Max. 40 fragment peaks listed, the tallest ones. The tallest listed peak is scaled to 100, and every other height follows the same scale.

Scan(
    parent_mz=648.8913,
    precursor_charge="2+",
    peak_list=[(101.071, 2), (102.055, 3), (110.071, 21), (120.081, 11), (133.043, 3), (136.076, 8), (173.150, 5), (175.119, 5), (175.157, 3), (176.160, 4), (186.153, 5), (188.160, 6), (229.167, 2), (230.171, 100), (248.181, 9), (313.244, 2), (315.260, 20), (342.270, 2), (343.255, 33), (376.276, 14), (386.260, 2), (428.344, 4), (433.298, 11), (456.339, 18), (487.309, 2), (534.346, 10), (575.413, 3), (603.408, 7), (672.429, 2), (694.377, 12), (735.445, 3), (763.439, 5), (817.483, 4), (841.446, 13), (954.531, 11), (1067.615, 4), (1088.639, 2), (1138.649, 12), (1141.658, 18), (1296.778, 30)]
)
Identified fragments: y1 +K(+229.16) 376.276; y2 +G 433.298; y3 +T 534.346; y4 +C(+57.02) 694.377; y5 +F 841.446; y6 +L 954.531; b1 +(+229.16)-L 343.255; b2 +L 456.339; b3 +F 603.408; b4 +C(+57.02) 763.439; a1 315.260; a2 428.344; a3 575.413; a4 735.445; precursor 1296.778; imm(F) 120.081; imm(C(cam)) 133.043; whole tag 230.171
Candidate peptides:
1) (+229.16)-LLFC(+57.02)TGK(+229.16)	likely, 80%
2) (+229.16)-LIFC(+57.02)TGK(+229.16)	long shot, 15%
The I/L forms fit the peaks equally well.
Measured neutral mass: 1295.768 Da

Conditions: The sample was obtained from Homo sapiens. Sample details: strain: iPSC line with NKX2-1 GFP and SFTPC tdTomato reporters; material: iPSC-derived alveolar epithelial type 2 cells; genotype: doxycycline-inducible KRAS G12D in AAVS1; extract: whole proteome; tmt mix: doxycycline vs vehicle. The proteins underwent trypsin digestion. The mass spectrometer used for acquisition was Q Exactive HF-X. Fragment peaks have been charge-reduced to 1+ wherever their charge could be determined.